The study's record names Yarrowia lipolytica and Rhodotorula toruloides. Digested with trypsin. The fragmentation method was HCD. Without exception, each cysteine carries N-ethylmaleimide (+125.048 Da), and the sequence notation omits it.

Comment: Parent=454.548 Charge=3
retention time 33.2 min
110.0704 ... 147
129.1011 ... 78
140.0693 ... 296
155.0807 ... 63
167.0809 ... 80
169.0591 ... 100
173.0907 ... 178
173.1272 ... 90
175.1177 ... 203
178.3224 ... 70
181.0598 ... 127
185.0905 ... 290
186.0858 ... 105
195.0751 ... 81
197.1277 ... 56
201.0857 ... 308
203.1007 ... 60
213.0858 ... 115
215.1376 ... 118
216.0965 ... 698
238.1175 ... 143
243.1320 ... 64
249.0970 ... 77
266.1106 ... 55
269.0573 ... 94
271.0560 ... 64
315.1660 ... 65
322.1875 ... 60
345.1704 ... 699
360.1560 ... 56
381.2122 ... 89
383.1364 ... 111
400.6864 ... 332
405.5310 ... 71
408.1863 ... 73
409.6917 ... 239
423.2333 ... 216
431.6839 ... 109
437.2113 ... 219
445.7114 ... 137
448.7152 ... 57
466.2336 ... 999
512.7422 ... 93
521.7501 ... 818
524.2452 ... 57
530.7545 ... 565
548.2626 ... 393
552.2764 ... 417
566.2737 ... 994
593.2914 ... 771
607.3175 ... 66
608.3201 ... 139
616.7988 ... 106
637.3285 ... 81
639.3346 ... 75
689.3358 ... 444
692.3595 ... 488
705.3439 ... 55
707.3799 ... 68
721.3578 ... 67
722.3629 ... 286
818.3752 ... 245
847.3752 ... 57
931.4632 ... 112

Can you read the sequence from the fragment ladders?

The precursor is at m/z 454.548, its charge is 3+, and its neutral mass is 1360.622 Da.

Series: y; read from: C-terminus; start: water plus a proton (19.018):
y1 175.1177: +156.0999 = R
y2 322.1875: +147.0698 = F
y3 423.2333: +101.0458 = T
y4 552.2764: +129.0431 = E
y5 689.3358: +137.0594 = H
y6 818.3752: +129.0394 = E
y7 931.4632: +113.0880 = L/I
The whole peptide (MH+) lies 430.17 above the last y ion, matching a gap, left open

Partial sequence: <gap 430.17>LEHETFR. I and L are not distinguished.

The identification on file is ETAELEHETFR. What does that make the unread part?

- ETAE: calculated 430.170, observed 430.17
Its calculated mass is 1360.626 Da, and the precursor gives 1360.622.

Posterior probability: 99%
Matched peaks:
175.12  y1
322.19  y2
423.23  y3
552.28  y4
689.34  y5
345.17  y5²⁺
818.38  y6
409.69  y6²⁺
931.46  y7
466.23  y7²⁺
530.75  y8²⁺
566.27  y9²⁺
616.80  y10²⁺
400.69  y6-H2O²⁺
521.75  y8-H2O²⁺
213.09  b2-H2O
203.10  a2
155.08  internal TA-H2O
173.09  internal TA
201.09  internal AE
215.14  internal EL-CO
243.13  internal EL
110.07  imm(H)